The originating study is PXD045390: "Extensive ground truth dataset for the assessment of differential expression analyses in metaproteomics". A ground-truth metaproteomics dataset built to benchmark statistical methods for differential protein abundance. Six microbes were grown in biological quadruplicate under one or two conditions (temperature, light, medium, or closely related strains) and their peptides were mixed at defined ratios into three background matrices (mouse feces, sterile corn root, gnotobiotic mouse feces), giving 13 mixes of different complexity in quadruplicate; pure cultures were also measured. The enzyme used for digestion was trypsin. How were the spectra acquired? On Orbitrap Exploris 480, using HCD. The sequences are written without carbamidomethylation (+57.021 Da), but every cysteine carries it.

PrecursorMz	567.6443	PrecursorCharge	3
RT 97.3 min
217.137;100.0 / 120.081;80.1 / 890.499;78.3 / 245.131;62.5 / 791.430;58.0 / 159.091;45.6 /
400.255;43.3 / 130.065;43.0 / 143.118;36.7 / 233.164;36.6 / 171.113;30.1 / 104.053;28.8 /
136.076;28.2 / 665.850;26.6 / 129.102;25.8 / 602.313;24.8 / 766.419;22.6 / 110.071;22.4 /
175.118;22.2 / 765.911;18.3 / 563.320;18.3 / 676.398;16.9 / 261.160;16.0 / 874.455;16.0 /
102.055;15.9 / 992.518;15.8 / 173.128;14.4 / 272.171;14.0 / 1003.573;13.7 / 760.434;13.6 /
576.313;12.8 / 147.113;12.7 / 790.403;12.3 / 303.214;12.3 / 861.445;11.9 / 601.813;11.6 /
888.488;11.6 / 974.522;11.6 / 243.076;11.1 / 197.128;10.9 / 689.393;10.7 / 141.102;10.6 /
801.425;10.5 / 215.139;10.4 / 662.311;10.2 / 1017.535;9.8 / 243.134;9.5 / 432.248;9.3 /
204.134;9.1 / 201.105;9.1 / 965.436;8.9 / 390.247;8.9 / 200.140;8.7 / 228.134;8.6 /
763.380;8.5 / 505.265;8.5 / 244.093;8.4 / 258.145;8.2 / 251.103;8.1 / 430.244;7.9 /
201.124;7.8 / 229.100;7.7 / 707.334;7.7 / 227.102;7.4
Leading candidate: VASIAELEQALADSRK
Probability correct: 50%
Close rivals: VASIAELEQAIADSRK - 50%
Ion assignments for the leading candidate:
| m/z | ion |
|---|---|
| 102.055 | immonium E |
| 129.102 | y1-H2O |
| 143.118 | a2 |
| 147.113 | y1 |
| 171.113 | b2 |
| 258.145 | b3 |
| 303.214 | y2 |
| 390.247 | y3 |
| 505.265 | y4 |
| 576.313 | y5 |
| 665.850 | y12++ |
| 689.393 | y6 |
| 760.434 | y7 |
| 765.911 | y14++ |
| 766.419 | y14++ iso1 |
| 801.425 | y15++ |
| 888.488 | y8 |
| 1017.535 | y9 |
Looks chimeric with: MLVDLYPVGK [z=2] - y2 204.134, b2 245.131, y4 400.255, y5 563.320, y6 676.398, y7 791.430, y8 890.499